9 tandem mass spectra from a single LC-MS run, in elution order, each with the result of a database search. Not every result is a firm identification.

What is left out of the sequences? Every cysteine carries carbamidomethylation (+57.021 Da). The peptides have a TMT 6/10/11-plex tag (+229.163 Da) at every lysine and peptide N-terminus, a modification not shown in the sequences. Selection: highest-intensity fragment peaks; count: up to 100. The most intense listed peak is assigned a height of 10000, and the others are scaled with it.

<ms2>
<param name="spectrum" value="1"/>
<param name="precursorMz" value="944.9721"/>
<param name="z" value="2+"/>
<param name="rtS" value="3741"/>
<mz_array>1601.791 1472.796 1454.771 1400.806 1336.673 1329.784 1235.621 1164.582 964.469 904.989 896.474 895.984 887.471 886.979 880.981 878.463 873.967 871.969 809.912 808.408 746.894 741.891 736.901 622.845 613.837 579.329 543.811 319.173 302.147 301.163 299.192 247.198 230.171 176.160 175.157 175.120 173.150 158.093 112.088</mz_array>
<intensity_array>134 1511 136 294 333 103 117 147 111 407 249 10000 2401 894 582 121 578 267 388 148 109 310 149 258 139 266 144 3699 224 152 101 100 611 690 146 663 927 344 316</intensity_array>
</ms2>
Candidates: {"S(ph)RTASLTSAASIDGSR": 0.99}
Modified residues: phosphorylation on S1; Taxon: Mus musculus; Precursor neutral mass: 1887.930 Da; Order not shown by the fragments: S5-L6, T7-D13, G14-S15
Interpreted peaks: 895.984 precursor-H3PO4++ | 319.173 y3 | 1472.796 b13-H3PO4 | 175.120 y1 | 230.171 cleaved tag | 158.093 y1-NH3 | 1336.673 y14 | 112.088 imm. R-NH3 | 579.329 b10-H3PO4++ | 622.845 b11-H3PO4++ | 302.147 y3-NH3 | 301.163 y3-H2O | 736.901 b13-H3PO4++ | 1164.582 y12 | 543.811 b9-H3PO4++ | 1235.621 y13 | 964.469 y10 | 746.894 y15++

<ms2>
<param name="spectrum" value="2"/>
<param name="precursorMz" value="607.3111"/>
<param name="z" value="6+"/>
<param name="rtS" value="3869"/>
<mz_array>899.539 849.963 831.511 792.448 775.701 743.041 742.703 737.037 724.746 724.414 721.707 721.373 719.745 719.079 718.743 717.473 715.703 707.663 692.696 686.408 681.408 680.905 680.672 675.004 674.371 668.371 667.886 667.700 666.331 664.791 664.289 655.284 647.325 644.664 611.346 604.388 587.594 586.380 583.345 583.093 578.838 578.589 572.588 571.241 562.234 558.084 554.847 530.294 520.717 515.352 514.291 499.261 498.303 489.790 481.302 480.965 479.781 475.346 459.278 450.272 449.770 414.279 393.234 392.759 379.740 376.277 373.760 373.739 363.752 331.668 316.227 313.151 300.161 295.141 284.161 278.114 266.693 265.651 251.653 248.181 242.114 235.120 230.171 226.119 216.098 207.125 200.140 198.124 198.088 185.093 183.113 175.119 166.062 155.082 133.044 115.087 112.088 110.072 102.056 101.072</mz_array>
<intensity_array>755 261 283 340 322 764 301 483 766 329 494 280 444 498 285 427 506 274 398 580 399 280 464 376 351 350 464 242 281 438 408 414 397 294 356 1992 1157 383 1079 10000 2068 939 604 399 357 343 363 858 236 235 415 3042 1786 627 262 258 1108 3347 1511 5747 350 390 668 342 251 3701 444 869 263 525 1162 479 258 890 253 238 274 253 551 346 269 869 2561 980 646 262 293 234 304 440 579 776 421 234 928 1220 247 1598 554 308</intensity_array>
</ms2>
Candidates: {"KQS(ph)DPHSM(ox)DRDGQTVSPQSATNLEVK": 0.65, "KQSDPHSM(ox)DRDGQTVS(ph)PQSATNLEVK": 0.15}
Precursor neutral mass: 3637.823 Da
Interpreted peaks, assuming the first: 450.272 b4-H3PO4++ | 376.277 y1 | 475.346 y2 | 499.261 b4++ | 230.171 cleaved tag | 604.388 y3 | 110.072 imm. H | 295.141 int(SPQ-H2O) | 899.539 b4-H3PO4 | 102.056 imm. E | 313.151 int(SPQ) | 717.473 y4 | 586.380 y3-H2O | 392.759 b3-H3PO4++ | 101.072 imm. Q | 831.511 y5 | 284.161 int(VSP) | 112.088 imm. R-NH3

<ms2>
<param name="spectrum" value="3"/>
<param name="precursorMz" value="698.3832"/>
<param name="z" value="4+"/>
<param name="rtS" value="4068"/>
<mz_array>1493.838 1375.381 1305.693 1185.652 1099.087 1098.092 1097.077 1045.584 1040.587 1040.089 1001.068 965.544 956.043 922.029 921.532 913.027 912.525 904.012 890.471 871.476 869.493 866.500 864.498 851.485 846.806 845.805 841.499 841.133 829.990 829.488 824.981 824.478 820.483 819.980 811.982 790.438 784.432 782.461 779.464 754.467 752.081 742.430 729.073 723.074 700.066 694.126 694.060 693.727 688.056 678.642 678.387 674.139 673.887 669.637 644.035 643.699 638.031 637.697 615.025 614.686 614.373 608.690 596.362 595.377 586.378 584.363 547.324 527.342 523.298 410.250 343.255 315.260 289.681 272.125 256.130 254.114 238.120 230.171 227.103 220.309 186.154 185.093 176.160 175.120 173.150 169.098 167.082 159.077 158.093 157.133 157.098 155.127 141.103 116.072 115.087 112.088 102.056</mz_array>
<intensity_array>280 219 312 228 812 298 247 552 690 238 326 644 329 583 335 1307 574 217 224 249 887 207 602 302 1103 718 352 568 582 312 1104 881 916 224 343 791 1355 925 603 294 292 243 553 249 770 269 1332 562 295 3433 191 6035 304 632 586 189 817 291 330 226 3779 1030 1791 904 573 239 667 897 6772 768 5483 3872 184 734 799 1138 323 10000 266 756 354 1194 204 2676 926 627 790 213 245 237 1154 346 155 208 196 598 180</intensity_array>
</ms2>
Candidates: {"LPSSPASPSPKGT(ph)PEKASER": 0.60, "LPSSPASPS(ph)PKGTPEKASER": 0.35}
Taxon: Mus musculus; Precursor neutral mass: 2789.504 Da
Interpreted peaks, assuming the first: 230.171 cleaved tag | 523.298 y7++ | 343.255 b1 | 315.260 a1 | 614.373 b4 | 175.120 y1 | 596.362 b4-H2O | 254.114 int(PSS-H2O) | 824.981 b13-H3PO4++ isotope | 782.461 b6 | 820.483 y11-H3PO4++ | 527.342 b3 | 869.493 b7 | 824.478 b13-H3PO4++ | 256.130 int(SPA) | 410.250 y5++ | 272.125 int(PSS) | 112.088 imm. R-NH3 | 912.525 y13-H3PO4++ | 586.378 a4 | 1045.584 y7 | 841.499 a7 | 956.043 y14-H3PO4++ | 238.120 int(SPA-H2O) | 673.887 precursor-H3PO4++++ | 851.485 b7-H2O | 754.467 a6 | 694.126 precursor-NH3++++ | 871.476 int(PEKASE) | 158.093 y1-NH3 | 742.430 int(PEKAS) | 584.363 int(PEK) | 1040.089 y16-H3PO4++ | 1185.652 y9-H3PO4 | 102.056 imm. E

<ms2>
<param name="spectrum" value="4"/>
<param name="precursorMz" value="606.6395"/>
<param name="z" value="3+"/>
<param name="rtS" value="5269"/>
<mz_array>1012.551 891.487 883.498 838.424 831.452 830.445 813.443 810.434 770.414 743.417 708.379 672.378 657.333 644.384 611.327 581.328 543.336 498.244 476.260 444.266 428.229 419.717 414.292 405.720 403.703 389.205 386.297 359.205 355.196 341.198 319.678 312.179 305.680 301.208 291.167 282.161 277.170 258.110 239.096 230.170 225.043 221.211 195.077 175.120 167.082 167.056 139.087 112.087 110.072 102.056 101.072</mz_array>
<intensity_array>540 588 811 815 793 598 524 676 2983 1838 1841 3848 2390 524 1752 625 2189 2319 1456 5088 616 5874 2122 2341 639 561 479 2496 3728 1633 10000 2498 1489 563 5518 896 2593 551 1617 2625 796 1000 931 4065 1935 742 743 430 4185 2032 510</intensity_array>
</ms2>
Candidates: {"ALEEASLS(ph)PLGEHR": 0.99}
Modified residues: phosphorylation on S8; Taxon: Mus musculus; Precursor neutral mass: 1816.897 Da; Order not shown by the fragments: L7-S8, G11-E12
Interpreted peaks: 110.072 imm. H | 175.120 y1 | 672.378 b4 | 230.170 cleaved tag | 312.179 y2 | 498.244 y4 | 543.336 b3 | 414.292 b2 | 102.056 imm. E | 708.379 y6 | 743.417 b5 | 611.327 y5 | 830.445 b6 | 301.208 b1 | 389.205 y7-H3PO4++ | 1012.551 b8-H3PO4 | 644.384 a4 | 386.297 a2 | 112.087 imm. R-NH3

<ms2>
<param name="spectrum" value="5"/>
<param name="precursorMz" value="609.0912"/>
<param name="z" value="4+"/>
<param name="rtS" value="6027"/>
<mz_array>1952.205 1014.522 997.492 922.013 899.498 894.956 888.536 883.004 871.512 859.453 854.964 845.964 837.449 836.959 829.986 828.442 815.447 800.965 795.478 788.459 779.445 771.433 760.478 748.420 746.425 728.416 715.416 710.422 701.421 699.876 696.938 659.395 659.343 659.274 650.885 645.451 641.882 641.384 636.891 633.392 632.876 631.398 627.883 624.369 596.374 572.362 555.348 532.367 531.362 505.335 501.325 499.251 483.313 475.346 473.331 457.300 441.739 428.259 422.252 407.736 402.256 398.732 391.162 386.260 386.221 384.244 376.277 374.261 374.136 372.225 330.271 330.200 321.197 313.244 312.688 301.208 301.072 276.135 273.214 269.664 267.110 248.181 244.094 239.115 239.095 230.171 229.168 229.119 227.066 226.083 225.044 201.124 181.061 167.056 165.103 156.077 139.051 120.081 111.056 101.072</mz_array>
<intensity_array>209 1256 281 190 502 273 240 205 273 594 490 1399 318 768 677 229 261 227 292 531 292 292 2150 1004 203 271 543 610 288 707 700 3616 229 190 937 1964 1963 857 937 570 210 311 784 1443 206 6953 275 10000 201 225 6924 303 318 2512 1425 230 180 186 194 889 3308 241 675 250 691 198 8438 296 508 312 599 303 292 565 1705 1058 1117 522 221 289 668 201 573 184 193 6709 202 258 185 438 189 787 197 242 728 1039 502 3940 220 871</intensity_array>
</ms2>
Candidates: {"ATVASSS(ph)QKFQDLGVK": 0.99}
Modified residues: phosphorylation on S7; Taxon: Mus musculus; Precursor neutral mass: 2432.336 Da; Order not shown by the fragments: S7-Q8
Interpreted peaks: 532.367 y3 | 376.277 y1 | 572.362 b4 | 501.325 b3 | 230.171 cleaved tag | 120.081 imm. F | 659.395 b5 | 402.256 b2 | 475.346 y2 | 760.478 y5 | 645.451 y4 | 473.331 a3 | 845.964 b12-H3PO4++ | 301.208 b1 | 748.420 int(KFQD) | 650.885 b9-H3PO4++ | 101.072 imm. Q | 641.384 b5-H2O | 201.124 int(TV) | 699.876 b9++ | 696.938 y8++ | 391.162 int(FQD) | 244.094 int(QD) | 633.392 int(QKF) | 276.135 int(FQ) | 483.313 b3-H2O | 631.398 a5 | 374.261 a2 | 795.478 y10-H3PO4++ | 871.512 y6-NH3 | 894.956 b12++ | 728.416 b6-H2O | 815.447 b7-H3PO4 | 229.119 int(DL) | 888.536 y6 | 828.442 b11-H2O++ | 505.335 int(KF) | 273.214 a1 | 746.425 b6 | 384.244 b2-H2O

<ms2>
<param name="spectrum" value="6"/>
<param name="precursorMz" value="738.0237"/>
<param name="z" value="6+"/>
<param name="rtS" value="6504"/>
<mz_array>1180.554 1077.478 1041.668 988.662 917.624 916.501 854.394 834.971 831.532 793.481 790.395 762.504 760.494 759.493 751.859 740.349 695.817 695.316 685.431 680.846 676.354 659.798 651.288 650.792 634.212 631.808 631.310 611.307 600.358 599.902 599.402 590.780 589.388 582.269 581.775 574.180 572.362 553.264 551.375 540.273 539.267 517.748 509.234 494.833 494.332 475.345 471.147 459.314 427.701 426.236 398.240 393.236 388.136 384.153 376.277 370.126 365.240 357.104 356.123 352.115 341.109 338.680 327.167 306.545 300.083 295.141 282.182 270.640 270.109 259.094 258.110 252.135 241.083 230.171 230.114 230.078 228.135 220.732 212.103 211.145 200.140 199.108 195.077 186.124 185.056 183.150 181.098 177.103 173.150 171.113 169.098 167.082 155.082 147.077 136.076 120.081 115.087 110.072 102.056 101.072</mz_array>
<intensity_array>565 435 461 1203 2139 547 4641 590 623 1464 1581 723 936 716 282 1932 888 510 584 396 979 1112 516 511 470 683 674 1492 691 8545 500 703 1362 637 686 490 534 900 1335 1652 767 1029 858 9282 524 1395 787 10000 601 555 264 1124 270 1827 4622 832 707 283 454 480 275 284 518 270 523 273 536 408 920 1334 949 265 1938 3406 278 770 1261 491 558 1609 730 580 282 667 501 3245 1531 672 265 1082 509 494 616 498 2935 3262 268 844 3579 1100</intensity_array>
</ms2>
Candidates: {"YM(ox)AENPT(ph)AGVVQEEEEDNLEYDSDGNPIAPSKK": 0.45, "YM(ox)AENPTAGVVQEEEEDNLEYDS(ph)DGNPIAPSKK": 0.45}
Taxon: Mus musculus; Precursor neutral mass: 4422.099 Da
Interpreted peaks, assuming the first: 459.314 y4++ | 494.833 y5++ | 599.902 y7++ | 854.394 b5 | 376.277 y1 | 102.056 imm. E | 230.171 cleaved tag | 183.150 int(PI-CO) | 136.076 imm. Y | 917.624 y4 | 241.083 int(EE-H2O) | 740.349 b4 | 384.153 int(DGNP) | 540.273 b2 | 211.145 int(PI) | 790.395 b5-CH4SO | 611.307 b3 | 551.375 y6++ | 259.094 int(EE) | 228.135 int(VQ) | 988.662 y5 | 393.236 b1 | 101.072 imm. Q | 676.354 b4-CH4SO | 258.110 int(QE) | 370.126 int(EEE-H2O) | 230.078 int(DN) | 200.140 int(VQ-CO) | 365.240 a1 | 834.971 y12-H2O++ | 685.431 y9++ | 212.103 int(NP) | 916.501 y13-H2O++ | 282.182 int(PIA) | 169.098 int(AP) | 230.114 int(QE-CO) | 306.545 y4+++ | 388.136 int(EEE)

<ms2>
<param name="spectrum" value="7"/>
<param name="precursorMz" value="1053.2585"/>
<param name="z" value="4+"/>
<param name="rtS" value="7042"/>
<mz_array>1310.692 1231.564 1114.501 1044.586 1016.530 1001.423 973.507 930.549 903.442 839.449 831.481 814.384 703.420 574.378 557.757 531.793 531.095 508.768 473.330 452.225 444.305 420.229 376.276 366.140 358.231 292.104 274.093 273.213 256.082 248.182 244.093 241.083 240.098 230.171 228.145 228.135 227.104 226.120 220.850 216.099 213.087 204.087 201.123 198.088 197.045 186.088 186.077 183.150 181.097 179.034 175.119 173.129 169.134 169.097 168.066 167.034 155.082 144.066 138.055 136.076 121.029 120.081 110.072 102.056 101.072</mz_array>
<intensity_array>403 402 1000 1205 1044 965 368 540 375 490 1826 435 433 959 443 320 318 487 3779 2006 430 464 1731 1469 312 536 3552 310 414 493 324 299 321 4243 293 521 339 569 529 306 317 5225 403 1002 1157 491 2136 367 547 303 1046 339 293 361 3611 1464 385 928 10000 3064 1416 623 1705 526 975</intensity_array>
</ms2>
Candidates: {"TLS(ph)M(ox)ENIQSLNAAYATSGPM(ox)YLSDHENVGAETPK": 0.85}
Modified residues: phosphorylation on S3, oxidation on M4 and oxidation on M20; Taxon: Mus musculus; Precursor neutral mass: 4209.005 Da; Order not shown by the fragments: T1-L2, S3-N6, Q8-D24, H25-E26, G29-A30
Interpreted peaks: 230.171 cleaved tag | 473.330 y2 | 136.076 imm. Y | 831.481 y6 | 376.276 y1 | 110.072 imm. H | 1044.586 y8 | 1016.530 b7-H3PO4 | 1114.501 b7 | 101.072 imm. Q | 1001.423 b6 | 574.378 y3 | 930.549 y7 | 102.056 imm. E | 228.135 int(VGA) | 703.420 y4 | 444.305 b2 | 1310.692 y10 | 903.442 b6-H3PO4

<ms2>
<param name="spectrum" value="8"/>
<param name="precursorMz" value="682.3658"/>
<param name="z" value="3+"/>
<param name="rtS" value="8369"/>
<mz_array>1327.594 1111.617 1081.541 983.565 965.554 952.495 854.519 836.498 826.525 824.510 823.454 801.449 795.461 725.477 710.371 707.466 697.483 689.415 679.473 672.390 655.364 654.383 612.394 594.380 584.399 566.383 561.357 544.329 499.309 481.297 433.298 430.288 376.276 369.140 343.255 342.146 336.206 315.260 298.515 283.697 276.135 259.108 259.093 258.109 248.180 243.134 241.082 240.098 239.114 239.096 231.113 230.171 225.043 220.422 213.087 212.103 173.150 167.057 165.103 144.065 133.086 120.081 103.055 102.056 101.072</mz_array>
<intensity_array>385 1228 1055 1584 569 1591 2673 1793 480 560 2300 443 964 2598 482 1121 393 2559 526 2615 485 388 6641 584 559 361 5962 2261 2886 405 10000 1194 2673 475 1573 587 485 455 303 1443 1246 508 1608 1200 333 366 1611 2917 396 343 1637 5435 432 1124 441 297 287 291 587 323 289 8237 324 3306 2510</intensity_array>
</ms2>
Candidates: {"ISS(ph)LLEEQFQQGK": 0.98}
Modified residues: phosphorylation on S3; Taxon: Mus musculus; Precursor neutral mass: 2044.076 Da; Order not shown by the fragments: S3-L4, Q8-F9
Interpreted peaks: 433.298 y2 | 120.081 imm. F | 612.394 b4-H3PO4 | 561.357 y3 | 230.171 cleaved tag | 102.056 imm. E | 240.098 int(EQ-H2O) | 499.309 b3-H3PO4 | 376.276 y1 | 854.519 b6-H3PO4 | 672.390 y4-NH3 | 725.477 b5-H3PO4 | 689.415 y4 | 101.072 imm. Q | 823.454 b5 | 544.329 y3-NH3 | 241.082 int(EE-H2O) | 259.093 int(EE) | 952.495 b6 | 983.565 b7-H3PO4 | 343.255 b1 | 276.135 int(QF) | 1111.617 b8-H3PO4 | 258.109 int(EQ) | 430.288 b2 | 1081.541 b7 | 795.461 a5 | 710.371 b4 | 315.260 a1 | 243.134 int(LE)

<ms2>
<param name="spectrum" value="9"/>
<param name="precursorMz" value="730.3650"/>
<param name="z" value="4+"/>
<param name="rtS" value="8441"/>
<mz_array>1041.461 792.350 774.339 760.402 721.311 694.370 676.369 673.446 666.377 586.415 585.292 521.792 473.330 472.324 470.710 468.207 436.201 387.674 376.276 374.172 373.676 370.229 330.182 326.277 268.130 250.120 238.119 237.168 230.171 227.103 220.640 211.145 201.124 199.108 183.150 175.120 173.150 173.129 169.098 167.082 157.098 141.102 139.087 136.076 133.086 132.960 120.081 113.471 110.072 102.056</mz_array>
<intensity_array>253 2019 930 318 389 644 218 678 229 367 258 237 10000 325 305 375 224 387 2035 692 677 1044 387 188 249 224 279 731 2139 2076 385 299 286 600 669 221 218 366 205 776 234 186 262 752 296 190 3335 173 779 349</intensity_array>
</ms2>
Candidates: {"S(ph)APSS(ph)APSTPLSTDAPEFLSIPK": 0.40, "S(ph)APS(ph)SAPSTPLSTDAPEFLSIPK": 0.35, "S(ph)APSSAPST(ph)PLSTDAPEFLSIPK": 0.05}
Precursor neutral mass: 2917.431 Da
Interpreted peaks, assuming the first: 473.330 y2 | 120.081 imm. F | 230.171 cleaved tag | 227.103 int(PE) | 376.276 y1 | 792.350 b6-H3PO4 | 370.229 b2-H3PO4 | 237.168 y2++ | 374.172 int(PEF) | 673.446 y4 | 183.150 int(PL-CO) | 199.108 int(TP) | 721.311 b5-H3PO4 | 468.207 b2 | 586.415 y3 | 173.129 int(LS-CO) | 102.056 imm. E | 211.145 int(PL) | 201.124 int(LS) | 585.292 int(PLSTDA) | 169.098 int(AP) | 141.102 int(AP-CO)

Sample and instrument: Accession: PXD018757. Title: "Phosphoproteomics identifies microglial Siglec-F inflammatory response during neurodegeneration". Sample organism: Mus musculus. Experimental condition: method: TMT labelled, phosphopeptide enrichment, LC-MS/MS. Enzyme: trypsin. Method used for fragmentation: HCD.